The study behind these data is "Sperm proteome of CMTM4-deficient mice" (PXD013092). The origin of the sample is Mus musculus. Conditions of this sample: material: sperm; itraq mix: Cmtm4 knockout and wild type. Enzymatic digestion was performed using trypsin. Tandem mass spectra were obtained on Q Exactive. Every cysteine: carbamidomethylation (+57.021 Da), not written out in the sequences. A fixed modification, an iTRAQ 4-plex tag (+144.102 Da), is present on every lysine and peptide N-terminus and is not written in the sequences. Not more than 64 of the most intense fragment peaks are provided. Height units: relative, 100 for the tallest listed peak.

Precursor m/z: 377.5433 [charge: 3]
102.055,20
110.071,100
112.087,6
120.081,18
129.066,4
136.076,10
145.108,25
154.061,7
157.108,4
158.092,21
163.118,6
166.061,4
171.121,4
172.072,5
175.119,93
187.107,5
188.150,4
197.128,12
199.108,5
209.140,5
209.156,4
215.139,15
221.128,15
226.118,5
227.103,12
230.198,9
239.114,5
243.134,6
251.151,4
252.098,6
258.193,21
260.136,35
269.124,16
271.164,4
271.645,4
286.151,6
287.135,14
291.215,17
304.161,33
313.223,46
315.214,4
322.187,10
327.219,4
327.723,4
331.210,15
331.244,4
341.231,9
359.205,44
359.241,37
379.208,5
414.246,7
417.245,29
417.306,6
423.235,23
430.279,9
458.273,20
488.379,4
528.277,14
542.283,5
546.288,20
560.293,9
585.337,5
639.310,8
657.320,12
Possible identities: {"LTPEEIER": "confident"}
Explained intensity: 41%; Backbone bonds with an ion: 6 of 7; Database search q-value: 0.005; Protein: Endoplasmic reticulum chaperone BiP (Hspa5, P20029); Residues whose order the peaks leave open: P3-E4
Ion assignments: 102.055 is imm E | 112.087 is imm R-17 | 145.108 is intact tag | 157.108 is y(1)-18 | 158.092 is y(1)-17 | 175.119 is y(1) | 230.198 is a(1) | 258.193 is b(1) | 286.151 is y(2)-18 | 287.135 is y(2)-17 | 304.161 is y(2) | 331.244 is a(2) | 341.231 is b(2)-18 | 359.241 is b(2) | 417.245 is y(3) | 528.277 is y(4)-18 | 546.288 is y(4) | 585.337 is b(4) | 657.320 is y(5)-18